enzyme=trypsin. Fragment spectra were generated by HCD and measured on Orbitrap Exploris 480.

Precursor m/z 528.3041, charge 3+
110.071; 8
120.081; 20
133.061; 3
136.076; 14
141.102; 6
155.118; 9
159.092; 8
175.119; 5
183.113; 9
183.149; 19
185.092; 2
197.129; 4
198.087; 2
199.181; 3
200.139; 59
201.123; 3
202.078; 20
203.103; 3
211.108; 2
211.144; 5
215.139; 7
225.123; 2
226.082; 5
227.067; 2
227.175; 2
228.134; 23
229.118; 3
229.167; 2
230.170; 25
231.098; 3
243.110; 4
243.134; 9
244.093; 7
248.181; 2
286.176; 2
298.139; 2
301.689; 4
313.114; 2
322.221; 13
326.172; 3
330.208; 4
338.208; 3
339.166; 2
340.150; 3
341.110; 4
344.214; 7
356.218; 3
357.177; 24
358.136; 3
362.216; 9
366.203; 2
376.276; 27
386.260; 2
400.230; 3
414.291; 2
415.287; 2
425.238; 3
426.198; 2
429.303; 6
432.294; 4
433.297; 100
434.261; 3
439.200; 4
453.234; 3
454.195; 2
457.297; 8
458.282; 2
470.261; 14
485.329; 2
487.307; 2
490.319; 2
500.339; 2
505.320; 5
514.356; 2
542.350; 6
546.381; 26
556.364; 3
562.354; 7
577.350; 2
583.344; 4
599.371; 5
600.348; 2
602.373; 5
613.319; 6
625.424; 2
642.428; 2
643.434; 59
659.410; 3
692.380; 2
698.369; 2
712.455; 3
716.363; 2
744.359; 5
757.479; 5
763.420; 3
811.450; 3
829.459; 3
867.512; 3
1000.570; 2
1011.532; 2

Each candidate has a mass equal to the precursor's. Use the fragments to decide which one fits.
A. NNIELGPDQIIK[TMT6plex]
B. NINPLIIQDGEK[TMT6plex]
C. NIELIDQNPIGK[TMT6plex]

C: NIELIDQNPIGK[TMT6plex].

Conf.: 99%
Assignments: 376.28 = y1 | 433.30 = y2 | 546.38 = y3 | 643.43 = y4 | 322.22 = y4^2+ | 757.48 = y5 | 1000.57 = y7 | 228.13 = b2 | 357.18 = b3 | 470.26 = b4 | 583.34 = b5 | 698.37 = b6 | 415.29 = y2-H2O | 625.42 = y4-H2O | 211.11 = b2-NH3 | 339.17 = b3-H2O | 340.15 = b3-NH3 | 453.23 = b4-NH3 | 200.14 = a2 | 183.15 = PI-CO internal | 199.18 = LI-CO internal | 201.12 = ID-CO internal | 211.14 = PI internal | 215.14 = IE-CO internal | 225.12 = IE-H2O internal | 227.18 = LI internal | 229.12 = ID internal | 243.11 = QN internal | 243.13 = IE internal | 244.09 = DQ internal | 338.21 = IEL-H2O internal | 356.22 = IEL internal | 358.14 = DQN internal | 230.17 = tag ion